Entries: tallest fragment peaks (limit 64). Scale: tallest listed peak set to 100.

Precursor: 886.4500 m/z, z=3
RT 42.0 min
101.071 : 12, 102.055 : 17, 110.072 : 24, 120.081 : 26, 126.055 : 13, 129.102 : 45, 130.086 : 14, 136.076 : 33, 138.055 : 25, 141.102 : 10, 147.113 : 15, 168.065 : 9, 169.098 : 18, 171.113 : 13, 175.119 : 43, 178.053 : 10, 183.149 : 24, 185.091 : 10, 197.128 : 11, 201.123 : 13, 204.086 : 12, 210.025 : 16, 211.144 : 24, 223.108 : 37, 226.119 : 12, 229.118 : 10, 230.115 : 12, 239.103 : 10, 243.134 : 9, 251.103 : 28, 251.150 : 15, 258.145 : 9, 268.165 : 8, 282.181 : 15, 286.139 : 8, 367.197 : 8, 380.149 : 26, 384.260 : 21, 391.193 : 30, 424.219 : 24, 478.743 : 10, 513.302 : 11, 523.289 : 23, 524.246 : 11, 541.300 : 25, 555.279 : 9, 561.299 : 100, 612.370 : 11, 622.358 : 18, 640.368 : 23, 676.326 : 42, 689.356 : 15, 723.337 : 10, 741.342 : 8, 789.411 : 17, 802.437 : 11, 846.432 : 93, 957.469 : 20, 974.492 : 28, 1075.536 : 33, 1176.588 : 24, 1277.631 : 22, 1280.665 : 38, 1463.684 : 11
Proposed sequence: (+42.01)-VDKGVVPLAGTDGETTTQGLDGLSER
Confidence in the match: very strong, 98%
Modified residues: acetylation on the N-terminus | Chemical formula: C111H185N31O44 | Precursor mass error: +3.4 ppm | Matched intensity: 63% | Backbone bonds with an ion: 13 of 25 | Order taken from the database: V1-V5, P7-D12, G13-E14, G22-L23, S24-E25
Peak labels: 101.071 = immonium Q | 102.055 = immonium E | 171.113 = internal GL | 175.119 = y1+ | 183.149 = internal PL-CO | 197.128 = internal VP | 201.123 = internal LS | 211.144 = internal PL | 229.118 = a2+ | 230.115 = internal TQ | 239.103 = b2-H2O+ | 258.145 = internal GLS | 282.181 = internal PLA | 286.139 = internal GLD | 367.197 = b3-H2O+ | 384.260 = internal KGVV | 391.193 = y3+ | 424.219 = b4-H2O+ | 478.743 = y9-H2O++ | 513.302 = a5+ | 523.289 = b5-H2O+ | 541.300 = b5+ | 555.279 = internal PLAGTD | 561.299 = y5+ | 612.370 = a6+ | 622.358 = b6-H2O+ | 640.368 = b6+ | 676.326 = y6+ | 723.337 = y14-H2O++ | 789.411 = y7+ | 846.432 = y8+ | 957.469 = y9-NH3+ | 974.492 = y9+ | 1075.536 = y10+ | 1176.588 = y11+ | 1277.631 = y12+ | 1463.684 = y14+

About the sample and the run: The analysed material came from Homo sapiens. Experimental condition: material: ejaculated spermatozoa. Cleaved with trypsin. The spectra were recorded with HCD fragmentation.